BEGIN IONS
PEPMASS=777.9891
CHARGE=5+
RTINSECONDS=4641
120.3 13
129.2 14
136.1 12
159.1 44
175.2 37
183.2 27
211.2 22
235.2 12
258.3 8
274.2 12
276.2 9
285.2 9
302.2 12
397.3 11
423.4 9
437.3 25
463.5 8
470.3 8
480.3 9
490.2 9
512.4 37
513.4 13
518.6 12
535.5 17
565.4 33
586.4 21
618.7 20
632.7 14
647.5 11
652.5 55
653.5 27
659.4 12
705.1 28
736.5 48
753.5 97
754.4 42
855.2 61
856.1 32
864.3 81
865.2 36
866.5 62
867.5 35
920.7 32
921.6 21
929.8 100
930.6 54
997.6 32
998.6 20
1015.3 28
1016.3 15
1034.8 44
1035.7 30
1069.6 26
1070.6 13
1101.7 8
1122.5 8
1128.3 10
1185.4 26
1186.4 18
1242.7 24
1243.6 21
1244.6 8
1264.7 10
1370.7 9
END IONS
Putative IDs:
1) REHSLIKPYQGVGSSSMPLWDFQGSTMLTSQYVR	secure
PTMs: none
Elemental formula: C172H265N47O52S2
Theoretical neutral mass: 3884.8978 Da
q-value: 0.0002
Species: Homo sapiens
Neutral mass: 3884.909 Da
Peak labels: b17²⁺ = 929.8; y6 = 753.5; b16²⁺ = 864.3; y7 = 866.5; y5 = 652.5; b6 = 736.5; immonium W = 159.1; b19²⁺ = 1034.8; y6 M+1 = 754.4; y1 = 175.2; y7 M+1 = 867.5; y4 = 565.4; y8 = 997.6; b17-H2O²⁺ = 920.7; b12²⁺ = 705.1; y17²⁺ = 1015.3; y5 M+1 = 653.5; b21²⁺ = 1185.4; y3 = 437.3; y11 = 1242.7; y11 M+1 = 1243.6; y8 M+1 = 998.6; a1 = 129.2; y2 = 274.2; immonium Y = 136.1; b3 = 423.4; y12 = 1370.7; a2 = 258.3

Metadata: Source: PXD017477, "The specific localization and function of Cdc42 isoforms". The biological material was derived from Homo sapiens. Recorded for this sample: strain: HEK; material: cell lysate; extract: GFP-Trap immunoprecipitation, on-bead trypsin/LysC digest; time: 2 days after transfection. Protein cleavage by trypsin. Fragmentation by HCD; spectra measured on Orbitrap Fusion. Fragment tolerance: 0.5 m/z.